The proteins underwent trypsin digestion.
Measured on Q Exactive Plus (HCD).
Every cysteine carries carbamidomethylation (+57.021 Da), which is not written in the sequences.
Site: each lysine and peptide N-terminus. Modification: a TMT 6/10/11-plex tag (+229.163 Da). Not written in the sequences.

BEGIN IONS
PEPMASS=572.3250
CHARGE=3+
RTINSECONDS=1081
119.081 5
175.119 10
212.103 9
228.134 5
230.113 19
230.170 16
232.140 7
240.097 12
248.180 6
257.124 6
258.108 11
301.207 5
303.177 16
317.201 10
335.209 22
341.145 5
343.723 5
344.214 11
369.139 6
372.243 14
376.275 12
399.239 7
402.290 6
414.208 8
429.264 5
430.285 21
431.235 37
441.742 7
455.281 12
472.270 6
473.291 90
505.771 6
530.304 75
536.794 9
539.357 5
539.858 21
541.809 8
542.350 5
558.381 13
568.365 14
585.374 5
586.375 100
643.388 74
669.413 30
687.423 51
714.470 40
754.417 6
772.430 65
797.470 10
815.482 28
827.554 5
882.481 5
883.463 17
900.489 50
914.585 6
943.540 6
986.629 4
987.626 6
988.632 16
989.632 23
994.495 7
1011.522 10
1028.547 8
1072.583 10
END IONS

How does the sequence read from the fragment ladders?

Precursor m/z 572.3250 at 3+ works out to 1713.953 Da neutral mass.

y ions read from the C-terminal end; the starting point is water plus a proton (19.018):
y1 175.119: +156.101 = R
y2 232.140: +57.021 = G
y3 303.177: +71.037 = A
y4 431.235: +128.058 = Q
y5 530.304: +99.069 = V
y6 643.388: +113.084 = L/I
y7 772.430: +129.042 = E
y8 900.489: +128.059 = Q
y9 1028.547: +128.058 = Q
MH+ minus the last y ion: 686.41 = residues not identified by this step

b fragments, read from the N-terminus, starting with one proton (1.007):
b1 301.207: +300.200 = A with the terminal +229.16
b2 372.243: +71.036 = A
b3 473.291: +101.048 = T
b4 586.375: +113.084 = L/I
b5 687.423: +101.048 = T
b6 815.482: +128.059 = Q
b7 943.540: +128.058 = Q
b8 1072.583: +129.043 = E

Record: peptide AATITQQEIVQAGR, matched; mass 1713.958 Da, calculated. The steps do not tell L from I, so the letters chosen there are not shown by the ladders.

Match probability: 0.99
Labelled peaks: 175.119 y_1, 232.140 y_2, 303.177 y_3, 431.235 y_4, 530.304 y_5, 643.388 y_6, 772.430 y_7, 900.489 y_8, 1028.547 y_9, 301.207 b_1, 372.243 b_2, 473.291 b_3, 586.375 b_4, 687.423 b_5, 815.482 b_6, 943.540 b_7, 1072.583 b_8, 414.208 y_4-NH3, 754.417 y_7-H2O, 882.481 y_8-H2O, 883.463 y_8-NH3, 441.742 y_8-H2O^2, 1011.522 y_9-NH3, 505.771 y_9-H2O^2, 455.281 b_3-H2O, 568.365 b_4-H2O, 669.413 b_5-H2O, 797.470 b_6-H2O, 558.381 a_4, 212.103 int TQ-H2O, 228.134 int VQ, 230.113 int TQ, 240.097 int QE-H2O, 257.124 int QQ, 258.108 int QE, 230.170 intact tag